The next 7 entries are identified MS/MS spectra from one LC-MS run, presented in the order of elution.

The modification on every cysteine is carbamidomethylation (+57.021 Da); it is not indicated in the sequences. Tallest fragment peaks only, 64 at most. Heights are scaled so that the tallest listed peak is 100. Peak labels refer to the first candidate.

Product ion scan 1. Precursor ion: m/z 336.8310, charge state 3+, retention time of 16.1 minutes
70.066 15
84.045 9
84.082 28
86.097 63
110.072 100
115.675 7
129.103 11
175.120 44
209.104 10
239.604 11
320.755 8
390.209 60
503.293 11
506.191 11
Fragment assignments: 84.045 is imm(Q-17), 86.097 is imm(L/I), 110.072 is imm(H), 175.120 is y1, 209.104 is b2, 390.209 is y3, 503.293 is y4, 506.191 is b4
Best hit: HACHLSQR 0.98

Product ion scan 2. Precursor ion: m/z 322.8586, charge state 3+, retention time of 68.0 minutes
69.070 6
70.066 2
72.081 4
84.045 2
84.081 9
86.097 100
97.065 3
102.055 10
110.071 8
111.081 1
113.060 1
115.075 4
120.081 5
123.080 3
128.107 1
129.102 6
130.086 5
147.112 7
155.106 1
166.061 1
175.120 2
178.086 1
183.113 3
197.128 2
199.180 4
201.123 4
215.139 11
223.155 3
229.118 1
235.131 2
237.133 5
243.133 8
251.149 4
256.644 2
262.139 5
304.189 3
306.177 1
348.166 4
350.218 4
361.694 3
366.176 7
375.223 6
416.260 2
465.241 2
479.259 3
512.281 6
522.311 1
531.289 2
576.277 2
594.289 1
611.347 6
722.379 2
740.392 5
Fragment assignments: 72.081 is imm(V), 84.045 is imm(E-18), 84.081 is imm(K-17), 86.097 is imm(L/I), 102.055 is imm(E), 110.071 is imm(H), 129.102 is y1-18, 130.086 is y1-17, 147.112 is y1, 199.180 is a2, 201.123 is EV-28 internal, 215.139 is LE-28 internal, 223.155 is HI-28 internal, 229.118 is EV internal, 237.133 is VH internal, 243.133 is LE internal, 251.149 is HI internal, 256.644 is y4^2, 262.139 is y2, 306.177 is y5^2, 348.166 is EVH-18 internal, 350.218 is VHI internal, 361.694 is y6-18^2, 366.176 is EVH internal, 375.223 is y3, 465.241 is VHID internal, 479.259 is LEVH internal, 512.281 is y4, 611.347 is y5, 722.379 is y6-18, 740.392 is y6
Best hit: ILEVHIDK 0.99

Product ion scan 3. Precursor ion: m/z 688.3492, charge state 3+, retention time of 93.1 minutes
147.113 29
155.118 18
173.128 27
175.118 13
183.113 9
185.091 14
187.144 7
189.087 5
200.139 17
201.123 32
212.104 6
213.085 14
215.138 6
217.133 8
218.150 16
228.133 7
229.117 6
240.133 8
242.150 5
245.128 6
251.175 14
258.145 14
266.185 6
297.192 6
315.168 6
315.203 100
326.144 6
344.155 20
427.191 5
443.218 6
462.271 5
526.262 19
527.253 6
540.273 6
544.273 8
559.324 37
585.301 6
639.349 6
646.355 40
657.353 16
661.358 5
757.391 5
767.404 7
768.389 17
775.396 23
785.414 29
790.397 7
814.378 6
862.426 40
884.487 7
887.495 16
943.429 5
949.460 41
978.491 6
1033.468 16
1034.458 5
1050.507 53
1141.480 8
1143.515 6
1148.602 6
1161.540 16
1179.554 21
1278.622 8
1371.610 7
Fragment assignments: 147.113 is y1, 173.128 is a2, 183.113 is b2-18, 185.091 is SP internal, 187.144 is TI-28 internal, 189.087 is TS internal, 200.139 is y2-18, 201.123 is b2, 215.138 is TI internal, 217.133 is PF-28 internal, 218.150 is y2, 228.133 is QV internal, 229.117 is VE internal, 240.133 is b3-18, 242.150 is IQ internal, 245.128 is PF internal, 258.145 is b3, 297.192 is y3-18, 315.168 is b4, 315.203 is y3, 344.155 is TGGQ internal, 462.271 is y4, 526.262 is b6-18, 544.273 is b6, 559.324 is y5, 639.349 is b7-18, 646.355 is y6, 657.353 is b7, 757.391 is y7-18, 767.404 is b8-18, 768.389 is b8-17, 775.396 is y7, 785.414 is b8, 862.426 is y8, 884.487 is b9, 949.460 is y9, 1050.507 is y10, 1161.540 is y11-18, 1179.554 is y11, 1278.622 is y12
Best hit: VTGGQTIQVETSSESPFPAK 0.99

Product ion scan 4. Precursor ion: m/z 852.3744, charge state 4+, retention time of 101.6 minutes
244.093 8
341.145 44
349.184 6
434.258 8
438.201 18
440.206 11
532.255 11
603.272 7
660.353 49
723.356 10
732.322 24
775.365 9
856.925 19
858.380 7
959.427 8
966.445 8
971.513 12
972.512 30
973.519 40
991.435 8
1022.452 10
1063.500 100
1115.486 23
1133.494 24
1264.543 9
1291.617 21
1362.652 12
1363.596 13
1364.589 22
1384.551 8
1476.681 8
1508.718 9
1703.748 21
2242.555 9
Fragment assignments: 244.093 is b3, 341.145 is PQD internal, 434.258 is y3, 438.201 is PQDP internal, 660.353 is y5, 775.365 is y6, 858.380 is b8, 959.427 is b9, 991.435 is y8, 1022.452 is y17^2, 1115.486 is b11-18, 1133.494 is b11, 1264.543 is b12, 1363.596 is b13, 1703.748 is b16
Best hit: DAGVKEEETSSMVPQDPEDELETDDPEMKR 0.90

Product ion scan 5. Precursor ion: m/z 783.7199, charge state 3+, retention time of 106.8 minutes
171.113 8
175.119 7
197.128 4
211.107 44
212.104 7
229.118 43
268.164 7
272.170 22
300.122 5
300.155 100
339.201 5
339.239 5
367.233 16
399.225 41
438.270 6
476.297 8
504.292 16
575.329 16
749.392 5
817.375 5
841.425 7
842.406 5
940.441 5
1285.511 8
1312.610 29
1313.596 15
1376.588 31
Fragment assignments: 171.113 is VA internal, 175.119 is y1, 197.128 is PV internal, 211.107 is b2-18, 229.118 is b2, 268.164 is VAP internal, 272.170 is y2, 300.155 is b3, 339.201 is AVAP internal, 367.233 is VAPV internal, 399.225 is b4, 504.292 is PVAVH internal, 817.375 is y7, 940.441 is y17^2, 1376.588 is y12
Best hit: [Acetyl]-SVAVAPVAVHPDSM[Oxidation]LSEAEEPR 0.90

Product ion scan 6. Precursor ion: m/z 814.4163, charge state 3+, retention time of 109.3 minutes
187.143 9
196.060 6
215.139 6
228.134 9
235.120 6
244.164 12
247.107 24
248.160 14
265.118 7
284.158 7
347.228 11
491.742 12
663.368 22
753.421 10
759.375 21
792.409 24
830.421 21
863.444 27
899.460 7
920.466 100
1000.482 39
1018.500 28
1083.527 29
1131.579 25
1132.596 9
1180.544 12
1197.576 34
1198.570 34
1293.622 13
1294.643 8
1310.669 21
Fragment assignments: 187.143 is TL-28 internal, 215.139 is TL internal, 228.134 is LN internal, 248.160 is y2, 347.228 is y3, 663.368 is y6, 759.375 is b6, 792.409 is y7, 830.421 is b7, 863.444 is y8, 920.466 is y9, 1000.482 is b9-18, 1018.500 is b9, 1083.527 is y10, 1131.579 is b10, 1180.544 is y11-17, 1197.576 is y11, 1198.570 is y11 isotope, 1293.622 is y12-17, 1310.669 is y12
Best hit: KNQM[Oxidation]QIASTLLNYGAETNTVTK 0.99

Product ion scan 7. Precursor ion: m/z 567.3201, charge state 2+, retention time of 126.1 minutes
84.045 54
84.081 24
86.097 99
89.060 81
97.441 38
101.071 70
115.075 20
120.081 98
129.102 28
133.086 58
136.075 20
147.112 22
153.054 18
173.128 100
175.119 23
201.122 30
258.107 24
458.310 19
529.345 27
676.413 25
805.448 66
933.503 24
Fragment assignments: 84.045 is imm(E-18), 86.097 is imm(L/I), 101.071 is imm(Q), 120.081 is imm(F), 173.128 is a2, 175.119 is y1, 201.122 is b2, 258.107 is QE internal, 458.310 is y4, 529.345 is y5, 676.413 is y6, 805.448 is y7, 933.503 is y8
Best hit: SLQEFAAVLR 0.99

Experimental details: Sample: Mus musculus. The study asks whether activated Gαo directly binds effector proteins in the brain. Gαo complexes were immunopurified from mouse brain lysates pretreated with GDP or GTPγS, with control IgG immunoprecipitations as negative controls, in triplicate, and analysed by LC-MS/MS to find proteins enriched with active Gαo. Proteolytic enzyme: trypsin. Measurements were performed with Q Exactive Plus as the instrument.